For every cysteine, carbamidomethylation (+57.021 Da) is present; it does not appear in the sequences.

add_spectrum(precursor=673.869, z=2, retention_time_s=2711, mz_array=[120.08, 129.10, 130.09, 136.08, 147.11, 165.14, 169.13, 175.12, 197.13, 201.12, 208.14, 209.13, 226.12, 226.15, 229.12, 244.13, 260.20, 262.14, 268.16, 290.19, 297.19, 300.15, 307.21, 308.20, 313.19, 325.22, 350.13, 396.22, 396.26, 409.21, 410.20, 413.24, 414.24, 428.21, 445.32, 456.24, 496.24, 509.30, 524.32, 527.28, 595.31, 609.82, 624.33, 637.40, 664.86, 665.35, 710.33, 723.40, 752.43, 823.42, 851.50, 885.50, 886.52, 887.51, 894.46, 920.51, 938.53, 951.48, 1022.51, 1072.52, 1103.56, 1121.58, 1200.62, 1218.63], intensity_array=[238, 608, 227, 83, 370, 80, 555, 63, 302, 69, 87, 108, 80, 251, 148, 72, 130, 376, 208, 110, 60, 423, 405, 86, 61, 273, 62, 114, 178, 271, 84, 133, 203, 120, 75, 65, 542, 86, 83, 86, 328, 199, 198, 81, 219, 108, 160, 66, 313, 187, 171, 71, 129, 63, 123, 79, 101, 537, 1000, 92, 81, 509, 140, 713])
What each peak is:
147.11: y1 +K
262.14: y2 +N[+0.9840]
409.21: y3 +F
496.24: y4 +S
595.31: y5 +V
710.33: y6 +D
823.42: y7 +L
894.46: y8 +A
951.48: y9 +G
1022.51: y10 +A
1121.58: y11 +V
1218.63: y12 +P
609.82: y12²⁺
226.15: b2 +KP
325.22: b3 +V
396.26: b4 +A
524.32: b6 +GA
637.40: b7 +L
752.43: b8 +D
851.50: b9 +V
938.53: b10 +S
1200.62: b12 +FN[+0.9840]
129.10: y1-H2O
130.09: y1-NH3
244.13: y2-H2O
208.14: b2-H2O
209.13: b2-NH3
307.21: b3-H2O
308.20: b3-NH3
664.86: prec-H2O²⁺
665.35: prec-NH3²⁺
169.13: int(PV-CO)
197.13: int(PV)
201.12: int(LD-CO)
229.12: int(LD)
268.16: int(PVA)
300.15: int(ALD)
313.19: int(AGAL)
350.13: int(SFN[+0.9840])
396.22: int(PVAGA)
509.30: int(PVAGAL)
120.08: imm(F)
Candidate: KPVAGALDVSFN[+0.9840]K
Assignment confidence: 99%
Alternative assignments: n/a
Modifications: deamidation on N12 | Elemental formula: C61H99N15O19 | Bonds covered: 12 of 12 | Protein match: COP9 signalosome complex subunit 8 (COPS8, Q99627) | Location: 166-178 | Observed mass: 1345.723 Da | Order not shown by the fragments: none

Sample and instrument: The sample was prepared from Homo sapiens. A draft map of the human proteome built by deep proteomic profiling of 30 histologically normal human samples: 17 adult tissues, 7 fetal tissues and 6 purified primary blood cell types. Each sample was fractionated at protein level (SDS-PAGE gel) or peptide level (basic reversed-phase), and each fraction was analysed by high-resolution LC-MS/MS on two Orbitrap instruments. Sample conditions: clinical group: histologically normal; time: adult; material: retina; extract: basic reversed-phase peptide fractionation; method: basic reversed-phase fractionation, LTQ Orbitrap Elite; fraction: 08. The protease used was trypsin. The spectra were recorded with HCD fragmentation.